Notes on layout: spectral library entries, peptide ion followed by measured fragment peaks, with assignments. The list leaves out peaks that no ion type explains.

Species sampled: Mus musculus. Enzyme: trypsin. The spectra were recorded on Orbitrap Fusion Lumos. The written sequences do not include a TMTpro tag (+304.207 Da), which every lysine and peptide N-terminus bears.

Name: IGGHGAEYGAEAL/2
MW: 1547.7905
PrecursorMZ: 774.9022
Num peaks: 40
110.071 38 immonium H
136.075 28 immonium Y
173.091 18 int AE-CO
201.086 62 int AE
203.138 35 y2
221.091 25 int YG
258.107 54 int GAE
272.123 18 int AEA
292.128 33 int YGA
305.213 33 tag ion
329.144 31 int GAEA
390.226 22 b6-H2O²⁺
390.302 25 a1
418.297 90 b1
421.170 39 int GAEY
475.318 40 b2
532.339 140 b3
641.403 164 a4
669.397 325 b4
698.424 34 a5
726.419 634 b5
769.460 142 a6
797.456 545 b6
898.504 254 a7
908.488 61 b7-H2O
926.498 999 b7
1061.566 156 a8
1071.550 51 b8-H2O
1089.560 290 b8
1118.587 33 a9
1128.572 80 b9-H2O
1146.582 763 b9
1189.623 67 a10
1199.609 46 b10-H2O
1217.619 297 b10
1318.666 44 a11
1328.648 37 b11-H2O
1346.660 261 b11
1399.684 15 b12-H2O
1417.697 54 b12
Estimated confidence: near certain

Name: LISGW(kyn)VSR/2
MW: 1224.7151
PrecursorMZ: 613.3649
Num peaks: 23
112.087 90 immonium R-NH3
157.108 72 y1-H2O
158.092 230 y1-NH3
175.119 999 y1
245.124 259 y2-NH3
262.151 235 y2
305.214 595 tag ion
335.135 289 int SGW(kyn)
344.192 109 y3-NH3
361.220 102 y3
390.303 300 a1
418.298 724 b1
434.203 70 int SGW(kyn)V
448.219 89 int ISGW(kyn)
531.381 509 b2
534.266 757 y4-NH3
608.314 112 y5
618.413 315 b3
675.434 184 b4
695.346 302 y6
808.429 541 y7
865.507 569 b5
964.574 119 b6
Estimated confidence: very likely